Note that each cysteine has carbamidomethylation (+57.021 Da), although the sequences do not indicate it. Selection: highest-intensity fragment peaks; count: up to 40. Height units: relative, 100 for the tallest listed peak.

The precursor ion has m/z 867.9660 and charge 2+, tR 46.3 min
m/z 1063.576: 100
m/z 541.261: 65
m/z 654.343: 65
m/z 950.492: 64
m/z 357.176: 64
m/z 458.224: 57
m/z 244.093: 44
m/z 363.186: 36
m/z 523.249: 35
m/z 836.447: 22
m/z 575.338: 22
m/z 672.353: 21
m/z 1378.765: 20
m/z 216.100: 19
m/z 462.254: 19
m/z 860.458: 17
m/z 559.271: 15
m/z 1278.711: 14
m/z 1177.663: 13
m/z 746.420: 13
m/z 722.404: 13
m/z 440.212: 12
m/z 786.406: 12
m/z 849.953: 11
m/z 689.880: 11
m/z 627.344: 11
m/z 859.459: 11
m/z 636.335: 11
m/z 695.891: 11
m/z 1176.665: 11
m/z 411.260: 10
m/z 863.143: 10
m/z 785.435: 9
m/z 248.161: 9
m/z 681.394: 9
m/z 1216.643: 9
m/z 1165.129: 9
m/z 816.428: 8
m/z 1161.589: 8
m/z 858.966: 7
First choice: NEITTILNNFLVDTK, probability 99%
Molecular formula: C77H127N19O26
Cleavages seen: 12 of 14
Measured neutral mass: 1733.917 Da
Interpreted peaks:
m/z 1063.576: 100 y9
m/z 541.261: 65 b5-H2O
m/z 654.343: 65 b6-H2O
m/z 950.492: 64 y8
m/z 357.176: 64 b3
m/z 458.224: 57 b4
m/z 244.093: 44 b2
m/z 363.186: 36 y3
m/z 523.249: 35 unknown
m/z 836.447: 22 y7
m/z 575.338: 22 y5
m/z 672.353: 21 b6
m/z 1378.765: 20 y12
m/z 216.100: 19 a2
m/z 462.254: 19 y4
m/z 860.458: 17 unknown
m/z 559.271: 15 b5
m/z 1278.711: 14 unknown
m/z 1177.663: 13 y10 M+1
m/z 746.420: 13 y13++
m/z 722.404: 13 y6
m/z 440.212: 12 b4-H2O
m/z 786.406: 12 unknown
m/z 849.953: 11 unknown
m/z 689.880: 11 y12++
m/z 627.344: 11 unknown
m/z 859.459: 11 precursor-NH3++
m/z 636.335: 11 unknown
m/z 695.891: 11 unknown
m/z 1176.665: 11 y10
m/z 411.260: 10 unknown
m/z 863.143: 10 unknown
m/z 785.435: 9 b7
m/z 248.161: 9 y2
m/z 681.394: 9 unknown
m/z 1216.643: 9 unknown
m/z 1165.129: 9 unknown
m/z 816.428: 8 unknown
m/z 1161.589: 8 unknown
m/z 858.966: 7 precursor-H2O++

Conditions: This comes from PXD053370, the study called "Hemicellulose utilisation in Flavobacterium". Sample species: Flavobacterium sp. F52. Recorded for this sample: strain: DSM2064 (UW101); material: whole cells; medium: minimal A medium with glucose. Proteolysis: trypsin. The mass spectrometer was Orbitrap Fusion.